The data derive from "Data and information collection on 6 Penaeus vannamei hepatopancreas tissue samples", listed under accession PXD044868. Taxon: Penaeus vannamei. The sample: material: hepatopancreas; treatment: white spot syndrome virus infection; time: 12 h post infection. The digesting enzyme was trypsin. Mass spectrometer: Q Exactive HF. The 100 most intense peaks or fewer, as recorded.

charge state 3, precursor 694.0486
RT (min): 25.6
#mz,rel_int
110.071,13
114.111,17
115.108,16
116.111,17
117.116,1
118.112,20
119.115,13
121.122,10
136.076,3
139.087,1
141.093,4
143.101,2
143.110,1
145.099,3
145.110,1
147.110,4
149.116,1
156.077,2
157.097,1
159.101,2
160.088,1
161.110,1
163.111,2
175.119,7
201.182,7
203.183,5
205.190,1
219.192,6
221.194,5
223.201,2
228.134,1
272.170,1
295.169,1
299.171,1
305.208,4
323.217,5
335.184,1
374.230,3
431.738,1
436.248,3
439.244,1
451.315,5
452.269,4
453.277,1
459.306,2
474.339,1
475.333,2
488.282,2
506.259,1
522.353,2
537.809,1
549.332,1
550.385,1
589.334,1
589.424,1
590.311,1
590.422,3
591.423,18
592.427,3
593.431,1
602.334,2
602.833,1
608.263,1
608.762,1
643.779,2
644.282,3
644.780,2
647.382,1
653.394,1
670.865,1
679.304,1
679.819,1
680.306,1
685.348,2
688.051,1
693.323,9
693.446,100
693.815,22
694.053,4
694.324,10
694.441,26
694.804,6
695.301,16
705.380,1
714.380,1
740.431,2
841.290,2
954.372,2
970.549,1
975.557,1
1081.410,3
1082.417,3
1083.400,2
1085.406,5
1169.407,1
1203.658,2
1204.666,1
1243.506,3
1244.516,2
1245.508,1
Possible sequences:
1) (+304.21)-RADQSLVEHSMAK(+304.21) 0.99
Modifications: an iTRAQ 8-plex tag on the N-terminus and an iTRAQ 8-plex tag on K13; Molecular formula: C74[13C]14H150N26[15N]2O27S; Monoisotopic mass: 2079.1356 Da; Precursor mass error: -5.6 ppm; Share of listed intensity explained: 28%; Bonds covered: 9 of 12; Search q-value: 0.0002; Observed mass: 2079.124 Da; Order not fixed by the main ion series: R1-D3, Q4-S5
What each peak is:
- 118.112: tag reporter
- 114.111: tag reporter
- 116.111: tag reporter
- 115.108: tag reporter
- 119.115: tag reporter
- 110.071: immonium H
- 121.122: tag reporter
- 451.315: y1
- 694.053: precursor^3
- 602.334: b8^2
- 740.431: y4
- 488.282: b6^2
- 522.353: y2
- 1203.658: b8
- 670.865: b9^2
- 653.394: y3
- 602.833: b8^2+i
- 1204.666: b8+i
- 647.382: b3
- 431.738: b5^2
- 688.051: precursor-H2O^3
- 439.244: y5^2
- 117.116: tag reporter
- 537.809: b7^2
- 705.380: b10-H2O^2
- 714.380: b10^2
- 975.557: b6